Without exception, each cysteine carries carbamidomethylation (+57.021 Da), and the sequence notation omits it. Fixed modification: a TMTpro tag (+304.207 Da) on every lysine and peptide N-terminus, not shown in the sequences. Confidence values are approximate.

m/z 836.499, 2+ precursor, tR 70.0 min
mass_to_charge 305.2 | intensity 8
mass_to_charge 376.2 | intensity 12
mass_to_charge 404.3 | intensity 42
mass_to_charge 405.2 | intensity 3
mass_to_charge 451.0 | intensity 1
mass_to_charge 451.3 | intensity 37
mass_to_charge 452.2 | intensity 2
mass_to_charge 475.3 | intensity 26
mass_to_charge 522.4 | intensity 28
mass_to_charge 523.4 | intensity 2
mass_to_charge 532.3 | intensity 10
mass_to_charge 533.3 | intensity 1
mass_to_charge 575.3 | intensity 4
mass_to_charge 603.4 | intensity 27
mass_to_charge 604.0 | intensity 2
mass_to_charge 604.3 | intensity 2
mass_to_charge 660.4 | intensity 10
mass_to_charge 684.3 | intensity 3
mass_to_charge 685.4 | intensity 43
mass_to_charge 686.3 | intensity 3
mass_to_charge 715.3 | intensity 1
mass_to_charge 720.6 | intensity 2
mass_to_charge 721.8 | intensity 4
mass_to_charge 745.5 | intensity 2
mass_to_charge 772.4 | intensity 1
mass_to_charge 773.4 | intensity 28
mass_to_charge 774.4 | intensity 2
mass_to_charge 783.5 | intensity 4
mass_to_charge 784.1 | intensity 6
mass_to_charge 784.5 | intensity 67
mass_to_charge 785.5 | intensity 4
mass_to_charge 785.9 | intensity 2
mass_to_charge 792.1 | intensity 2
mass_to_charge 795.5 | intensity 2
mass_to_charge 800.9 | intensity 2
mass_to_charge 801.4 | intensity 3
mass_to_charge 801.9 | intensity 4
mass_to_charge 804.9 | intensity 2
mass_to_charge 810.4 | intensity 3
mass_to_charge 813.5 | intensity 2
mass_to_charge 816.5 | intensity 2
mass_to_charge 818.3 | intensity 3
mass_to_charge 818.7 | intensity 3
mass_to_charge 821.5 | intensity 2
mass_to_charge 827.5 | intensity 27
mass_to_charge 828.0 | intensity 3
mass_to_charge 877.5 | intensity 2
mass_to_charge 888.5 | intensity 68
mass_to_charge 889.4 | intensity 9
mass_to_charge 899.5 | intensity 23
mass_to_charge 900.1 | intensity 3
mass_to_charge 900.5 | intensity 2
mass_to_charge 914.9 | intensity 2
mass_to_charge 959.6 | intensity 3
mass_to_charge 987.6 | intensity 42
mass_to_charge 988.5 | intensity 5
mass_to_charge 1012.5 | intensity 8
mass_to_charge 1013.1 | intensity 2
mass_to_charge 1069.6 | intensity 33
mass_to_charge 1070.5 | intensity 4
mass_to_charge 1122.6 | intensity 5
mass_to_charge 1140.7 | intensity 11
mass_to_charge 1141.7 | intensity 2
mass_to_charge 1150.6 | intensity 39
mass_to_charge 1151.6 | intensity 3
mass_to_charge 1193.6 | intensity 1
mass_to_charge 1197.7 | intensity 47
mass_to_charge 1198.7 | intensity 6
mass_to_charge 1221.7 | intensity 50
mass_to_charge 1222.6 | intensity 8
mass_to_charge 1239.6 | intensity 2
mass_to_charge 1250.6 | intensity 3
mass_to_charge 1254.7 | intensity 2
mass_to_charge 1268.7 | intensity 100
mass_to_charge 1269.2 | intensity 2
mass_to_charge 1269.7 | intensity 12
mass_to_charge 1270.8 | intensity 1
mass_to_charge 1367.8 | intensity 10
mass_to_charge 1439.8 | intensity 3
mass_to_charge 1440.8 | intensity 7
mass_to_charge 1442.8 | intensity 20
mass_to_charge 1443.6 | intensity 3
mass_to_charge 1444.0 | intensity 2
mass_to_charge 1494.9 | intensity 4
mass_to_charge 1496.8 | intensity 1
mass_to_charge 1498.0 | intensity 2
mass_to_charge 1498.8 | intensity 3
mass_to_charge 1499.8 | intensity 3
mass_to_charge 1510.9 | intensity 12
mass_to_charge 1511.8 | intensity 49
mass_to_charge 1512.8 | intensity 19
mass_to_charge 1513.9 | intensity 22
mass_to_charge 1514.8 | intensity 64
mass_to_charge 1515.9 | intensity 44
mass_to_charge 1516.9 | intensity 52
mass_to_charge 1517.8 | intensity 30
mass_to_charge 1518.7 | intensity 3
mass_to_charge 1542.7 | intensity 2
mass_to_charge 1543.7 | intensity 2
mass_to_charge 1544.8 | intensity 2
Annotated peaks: 451.3 y1, 522.4 y2, 685.4 y3, 784.5 y4, 899.5 y5, 1012.5 y6, 1069.6 y7, 1140.7 y8, 1197.7 y9, 1268.7 y10, 404.3 b1, 475.3 b2, 532.3 b3, 603.4 b4, 660.4 b5, 773.4 b6, 888.5 b7, 987.6 b8, 1150.6 b9, 1221.7 b10, 376.2 a1, 575.3 a4, 745.5 a6, 959.6 a8, 827.5 parent-H2O^2+, 405.2 b1 iso1, 452.2 y1 iso1, 523.4 y2 iso1, 533.3 b3 iso1, 686.3 y3 iso1, 774.4 b6 iso1, 785.5 y4 iso1, 889.4 b7 iso1, 988.5 b8 iso1, 1070.5 y7 iso1, 1141.7 y8 iso1, 1151.6 b9 iso1, 1198.7 y9 iso1, 1222.6 b10 iso1
Sequence: VAGAGLDVYAK, probability 99%
Mods: only the fixed ones
Formula: C64[13C]14H128N14[15N]4O21
Calculated mass: 1670.9853 Da
Matched intensity: 64%
Bond coverage: 10 of 10
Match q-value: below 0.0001
Precursor neutral mass: 1670.983 Da

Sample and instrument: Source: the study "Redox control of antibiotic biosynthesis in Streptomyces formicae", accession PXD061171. The sample derives from Streptomyces formicae. Sample details: material: whole-cell biomass; medium: SFM agar; time: 5 days growth. The proteins had been digested by trypsin. Fragmentation by CID; spectra measured on Orbitrap Eclipse. MS2 resolution: low (0.5 m/z tolerance).